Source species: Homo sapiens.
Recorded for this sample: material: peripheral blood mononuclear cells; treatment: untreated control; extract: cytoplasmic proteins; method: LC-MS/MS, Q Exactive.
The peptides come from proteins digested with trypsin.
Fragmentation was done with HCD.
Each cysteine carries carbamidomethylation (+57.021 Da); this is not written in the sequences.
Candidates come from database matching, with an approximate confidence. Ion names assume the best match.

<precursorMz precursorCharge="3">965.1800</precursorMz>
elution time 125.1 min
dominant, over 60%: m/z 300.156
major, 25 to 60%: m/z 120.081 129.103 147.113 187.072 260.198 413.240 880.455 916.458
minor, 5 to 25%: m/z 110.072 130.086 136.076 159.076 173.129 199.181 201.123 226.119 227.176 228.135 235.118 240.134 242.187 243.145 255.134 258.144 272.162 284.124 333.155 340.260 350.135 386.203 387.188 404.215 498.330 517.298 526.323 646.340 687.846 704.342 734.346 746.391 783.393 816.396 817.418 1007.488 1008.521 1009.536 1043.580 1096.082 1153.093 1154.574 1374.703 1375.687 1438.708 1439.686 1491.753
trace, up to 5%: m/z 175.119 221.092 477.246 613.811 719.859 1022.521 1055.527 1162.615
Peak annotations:
  147.113 y1 +K
  404.215 y3 +QE
  517.298 y4 +I
  646.340 y5 +E
  783.393 y6 +H
  880.455 y7 +P
  613.811 y10^2 +AM[+15.9949]K
  1438.708 y12 +PD
  719.859 y12^2
  187.072 b2 +DA
  300.156 b3 +I
  413.240 b4 +I
  526.323 b5 +L
  129.103 y1-H2O
  130.086 y1-NH3
  258.144 y2-H2O
  386.203 y3-H2O
  387.188 y3-NH3
  1374.703 y12-CH4SO
  159.076 a2
  272.162 a3
  498.330 a5
  199.181 internal II-CO
  227.176 internal II
  235.118 internal PH
  243.145 internal NK
  284.124 internal PDA
  333.155 internal FAN
  340.260 internal IIL
  477.246 internal PHEI
  734.346 internal PHEIQE
  110.072 imm. H
  120.081 imm. F
Top candidate: DAIILIFANKQDLPDAM[+15.9949]KPHEIQEK
Reliability: secure, 99%
Calculated monoisotopic mass: 2892.5055 Da
Error: +4.4 ppm
Protein match: ADP-ribosylation factor 6 (ARF6, P62330)
Measured neutral mass: 2892.518 Da
Stretches of unproven order: D1-A2, I6-L13, P14-D15, A16-K18, Q23-E24